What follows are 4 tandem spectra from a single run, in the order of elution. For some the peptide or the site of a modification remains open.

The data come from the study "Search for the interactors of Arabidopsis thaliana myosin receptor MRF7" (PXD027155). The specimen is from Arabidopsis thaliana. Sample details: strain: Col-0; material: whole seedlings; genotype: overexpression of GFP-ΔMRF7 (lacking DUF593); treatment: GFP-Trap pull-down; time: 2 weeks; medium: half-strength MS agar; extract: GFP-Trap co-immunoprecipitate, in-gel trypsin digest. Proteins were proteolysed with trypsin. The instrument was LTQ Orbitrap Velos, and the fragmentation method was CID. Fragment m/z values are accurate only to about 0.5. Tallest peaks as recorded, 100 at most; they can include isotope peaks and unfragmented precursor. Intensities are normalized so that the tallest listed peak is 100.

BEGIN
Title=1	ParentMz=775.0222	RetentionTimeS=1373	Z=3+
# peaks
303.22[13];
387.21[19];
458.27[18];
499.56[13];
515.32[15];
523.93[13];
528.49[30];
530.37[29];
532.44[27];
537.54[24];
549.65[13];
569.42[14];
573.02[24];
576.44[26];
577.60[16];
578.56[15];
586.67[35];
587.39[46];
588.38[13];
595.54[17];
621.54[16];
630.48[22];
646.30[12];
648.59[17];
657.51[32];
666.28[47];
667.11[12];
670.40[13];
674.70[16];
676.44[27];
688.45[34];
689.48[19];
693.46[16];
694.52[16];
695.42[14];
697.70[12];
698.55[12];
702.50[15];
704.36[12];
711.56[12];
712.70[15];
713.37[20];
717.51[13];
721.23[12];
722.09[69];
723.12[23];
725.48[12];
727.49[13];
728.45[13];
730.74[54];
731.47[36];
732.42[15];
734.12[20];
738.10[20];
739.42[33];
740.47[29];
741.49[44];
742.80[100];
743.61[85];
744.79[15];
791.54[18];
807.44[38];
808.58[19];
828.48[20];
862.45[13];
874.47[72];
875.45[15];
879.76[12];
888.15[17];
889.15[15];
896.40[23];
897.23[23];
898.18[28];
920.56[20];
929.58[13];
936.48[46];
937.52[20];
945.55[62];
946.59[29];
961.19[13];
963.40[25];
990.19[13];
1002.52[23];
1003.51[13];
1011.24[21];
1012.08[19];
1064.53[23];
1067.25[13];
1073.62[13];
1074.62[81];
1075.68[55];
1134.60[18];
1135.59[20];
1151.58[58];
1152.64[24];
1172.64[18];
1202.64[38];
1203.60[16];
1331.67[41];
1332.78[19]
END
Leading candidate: C[Carbamidomethyl]NKEPAQTSGVSQENM[Dioxidation]NLQR 90%
Mass error: +5.1 ppm; Precursor neutral mass: 2322.045 Da; Residues the ladder does not order: N2-K3, P5-Q7, S9-G10, N17-L18, Q19-R20
Fragment assignments: 303.22 y(2), 530.37 y(4), 693.46 y(5), 807.44 y(6), 936.48 y(7), 1064.53 y(8), 1151.58 y(9), 896.40 y(16)++, 961.19 y(17)++, 722.09 y(19)+++, 828.48 b(7), 929.58 b(8), 537.54 b(10)++, 1172.64 b(11), 586.67 b(11)++, 630.48 b(12)++, 694.52 b(13)++, 1011.24 b(18)++, 528.49 b(10)-H2O++, 945.55 b(17)-H2O++, 808.58 y(6) M+1, 937.52 y(7) M+1, 1152.64 y(9) M+1

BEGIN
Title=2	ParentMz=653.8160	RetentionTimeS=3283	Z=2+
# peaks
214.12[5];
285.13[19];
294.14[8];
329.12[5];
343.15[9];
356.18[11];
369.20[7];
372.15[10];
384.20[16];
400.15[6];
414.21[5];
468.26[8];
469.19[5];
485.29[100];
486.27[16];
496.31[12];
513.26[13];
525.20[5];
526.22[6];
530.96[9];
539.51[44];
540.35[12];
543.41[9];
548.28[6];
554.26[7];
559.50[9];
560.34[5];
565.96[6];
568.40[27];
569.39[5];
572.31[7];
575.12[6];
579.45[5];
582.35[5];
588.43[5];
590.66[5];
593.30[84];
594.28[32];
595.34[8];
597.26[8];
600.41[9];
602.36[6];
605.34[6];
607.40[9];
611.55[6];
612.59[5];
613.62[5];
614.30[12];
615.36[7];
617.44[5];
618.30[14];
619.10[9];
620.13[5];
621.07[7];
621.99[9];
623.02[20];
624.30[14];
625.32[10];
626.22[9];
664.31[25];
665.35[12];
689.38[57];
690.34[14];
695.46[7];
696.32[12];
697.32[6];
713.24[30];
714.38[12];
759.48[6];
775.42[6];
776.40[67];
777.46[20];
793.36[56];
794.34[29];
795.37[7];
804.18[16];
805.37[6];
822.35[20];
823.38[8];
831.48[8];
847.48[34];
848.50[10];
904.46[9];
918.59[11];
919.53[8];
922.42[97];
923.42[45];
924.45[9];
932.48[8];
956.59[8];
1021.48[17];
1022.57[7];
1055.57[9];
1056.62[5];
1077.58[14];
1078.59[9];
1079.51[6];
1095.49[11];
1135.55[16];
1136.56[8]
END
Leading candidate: AVNVEEAPSDFK via the M+1 peak 60%; AVN[Deamidated]VEEAPSDFK 10%
Precursor neutral mass: 1305.617 Da (M+1 peak)
Fragment assignments (first sequence): 294.14 y(2), 593.30 y(5), 664.31 y(6), 793.36 y(7), 922.42 y(8), 1021.48 y(9), 1135.55 y(10), 568.40 y(10)++, 285.13 b(3), 384.20 b(4), 513.26 b(5), 713.24 b(7), 775.42 y(7)-H2O, 624.30 b(6)-H2O, 696.32 b(7)-NH3, 356.18 a(4), 485.29 a(5), 614.30 a(6), 496.31 y(4) or b(5)-NH3, 594.28 y(5) M+1, 665.35 y(6) M+1, 697.32 b(7)-NH3 M+1, 714.38 b(7) M+1, 794.34 y(7) M+1, 923.42 y(8) M+1, 1022.57 y(9) M+1, 1136.56 y(10) M+1

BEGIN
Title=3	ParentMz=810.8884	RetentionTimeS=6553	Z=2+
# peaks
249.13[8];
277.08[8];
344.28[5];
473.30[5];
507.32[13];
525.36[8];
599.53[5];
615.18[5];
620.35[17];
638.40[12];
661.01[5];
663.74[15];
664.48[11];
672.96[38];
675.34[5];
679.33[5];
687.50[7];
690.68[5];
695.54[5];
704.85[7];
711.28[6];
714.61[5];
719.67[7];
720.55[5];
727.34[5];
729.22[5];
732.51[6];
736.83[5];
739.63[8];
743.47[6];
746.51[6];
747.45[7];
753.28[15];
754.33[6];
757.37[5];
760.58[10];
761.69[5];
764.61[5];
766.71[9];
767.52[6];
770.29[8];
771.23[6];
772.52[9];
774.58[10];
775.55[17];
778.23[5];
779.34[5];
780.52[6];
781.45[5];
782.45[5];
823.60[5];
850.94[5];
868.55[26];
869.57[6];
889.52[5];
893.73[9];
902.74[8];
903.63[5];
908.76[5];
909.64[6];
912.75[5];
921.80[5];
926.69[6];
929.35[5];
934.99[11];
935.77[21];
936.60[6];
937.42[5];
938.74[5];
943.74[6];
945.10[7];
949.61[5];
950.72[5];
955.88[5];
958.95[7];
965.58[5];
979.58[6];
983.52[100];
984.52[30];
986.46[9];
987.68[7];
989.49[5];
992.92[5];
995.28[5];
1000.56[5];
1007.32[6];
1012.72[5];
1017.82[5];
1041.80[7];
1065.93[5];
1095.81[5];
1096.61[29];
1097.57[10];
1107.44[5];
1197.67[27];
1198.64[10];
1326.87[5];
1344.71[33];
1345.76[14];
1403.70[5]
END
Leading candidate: YIFTIDDDC[Propionamide]FVAK 60%
Precursor neutral mass: 1619.762 Da
Fragment assignments: 983.52 y(8), 1096.61 y(9), 1197.67 y(10), 1344.71 y(11), 672.96 y(11)++, 277.08 b(2), 525.36 b(4), 1403.70 b(11), 507.32 b(4)-H2O, 620.35 b(5)-H2O or y(5)-H2O, 638.40 y(5) or b(5), 753.28 y(6) or b(6), 868.55 y(7) or b(7), 984.52 y(8) M+1, 1097.57 y(9) M+1, 1198.64 y(10) M+1, 1345.76 y(11) M+1

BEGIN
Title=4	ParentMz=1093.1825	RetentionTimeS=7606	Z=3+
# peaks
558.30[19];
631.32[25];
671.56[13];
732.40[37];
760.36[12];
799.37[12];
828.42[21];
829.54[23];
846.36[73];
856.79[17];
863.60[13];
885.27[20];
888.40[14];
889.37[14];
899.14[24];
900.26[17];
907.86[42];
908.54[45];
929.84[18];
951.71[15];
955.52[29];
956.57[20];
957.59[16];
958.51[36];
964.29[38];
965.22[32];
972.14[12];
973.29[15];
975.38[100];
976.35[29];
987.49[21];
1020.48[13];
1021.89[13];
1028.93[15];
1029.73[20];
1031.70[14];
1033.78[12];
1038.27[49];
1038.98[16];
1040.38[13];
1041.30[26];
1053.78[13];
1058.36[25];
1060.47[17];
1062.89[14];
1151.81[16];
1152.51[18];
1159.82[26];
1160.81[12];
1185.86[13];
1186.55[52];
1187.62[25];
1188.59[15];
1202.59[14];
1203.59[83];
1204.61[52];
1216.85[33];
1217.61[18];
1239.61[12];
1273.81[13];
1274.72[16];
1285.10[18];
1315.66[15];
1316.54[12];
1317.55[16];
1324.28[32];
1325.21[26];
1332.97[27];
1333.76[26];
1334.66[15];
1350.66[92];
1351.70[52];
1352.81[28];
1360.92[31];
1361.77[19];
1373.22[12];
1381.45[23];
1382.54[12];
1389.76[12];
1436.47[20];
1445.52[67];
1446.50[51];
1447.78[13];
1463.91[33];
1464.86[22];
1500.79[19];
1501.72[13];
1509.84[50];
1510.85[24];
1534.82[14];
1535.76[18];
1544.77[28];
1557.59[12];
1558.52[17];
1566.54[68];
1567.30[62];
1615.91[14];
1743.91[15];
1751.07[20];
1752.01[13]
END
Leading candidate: DKNAEPTEC[Carbamidomethyl]E[Methyl]EQVAQALFDLENTNQELK 35%; DKNAEPTE[Methyl]C[Carbamidomethyl]EEQVAQALFDLENTNQELK 30%; DKNAEPTEC[Carbamidomethyl]EE[Methyl]QVAQALFDLENTNQELK 10%
Precursor neutral mass: 3276.526 Da
Fragment assignments (first sequence): 631.32 y(5), 732.40 y(6), 846.36 y(7), 975.38 y(8), 1203.59 y(10), 1350.66 y(11), 1463.91 y(12), 1534.82 y(13), 1360.92 y(23)++, 558.30 b(5), 885.27 b(8), 1317.55 b(11), 1544.77 b(13), 1743.91 b(15), 907.86 b(16)++, 964.29 b(17)++, 1038.27 b(18)++, 1216.85 b(21)++, 1273.81 b(22)++, 1324.28 b(23)++, 1381.45 b(24)++, 1509.84 b(26)++, 1566.54 b(27)++, 828.42 y(7)-H2O, 1445.52 b(12) or b(25)++, 976.35 y(8) M+1, 1204.61 y(10) M+1, 1351.70 y(11) M+1, 1464.86 y(12) M+1